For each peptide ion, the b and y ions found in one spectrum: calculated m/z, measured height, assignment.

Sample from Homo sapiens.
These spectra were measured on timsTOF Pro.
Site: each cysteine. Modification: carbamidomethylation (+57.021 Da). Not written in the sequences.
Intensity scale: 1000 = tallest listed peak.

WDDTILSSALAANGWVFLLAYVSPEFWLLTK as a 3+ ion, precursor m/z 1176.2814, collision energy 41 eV
    474.329 683 = y4
    631.272 510 = b5
    744.356 904 = b6
    831.388 856 = b7
    1033.572 173 = y8
    1102.542 336 = b10
    1120.604 1000 = y9
    1382.735 471 = y11

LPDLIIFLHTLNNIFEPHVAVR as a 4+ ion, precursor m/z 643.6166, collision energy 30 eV
    326.171 165 = b3
    339.706 1000 = y6^2+
    439.255 324 = b4
    444.293 654 = y4
    531.821 764 = b9^2+
    581.352 313 = y5
    582.345 846 = b10^2+
    678.405 456 = y6
    752.930 121 = b13^2+
    807.447 517 = y7
    823.942 500 = y14^2+
    1062.635 115 = b9

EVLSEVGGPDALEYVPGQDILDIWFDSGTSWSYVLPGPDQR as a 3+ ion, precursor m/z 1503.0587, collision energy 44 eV
    669.331 1000 = y6
    714.367 714 = b7
    782.416 460 = y7
    1049.487 730 = y18^2+
    1054.505 357 = b11
    1131.579 667 = y10

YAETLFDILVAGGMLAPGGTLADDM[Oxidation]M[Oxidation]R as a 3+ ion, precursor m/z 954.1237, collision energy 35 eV
    469.190 345 = y3
    578.282 1000 = b5
    598.258 497 = y11^2+
    699.244 236 = y5
    770.281 624 = y6
    812.860 503 = y16^2+
    840.377 570 = b7
    1195.508 164 = y11

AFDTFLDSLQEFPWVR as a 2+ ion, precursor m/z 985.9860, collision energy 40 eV
    435.187 1000 = b4
    460.267 380 = y3
    557.319 248 = y4
    582.256 620 = b5
    695.340 969 = b6
    704.388 318 = y5
    810.367 388 = b7
    833.430 163 = y6
    961.489 434 = y7
    1074.573 287 = y8
    1161.605 171 = y9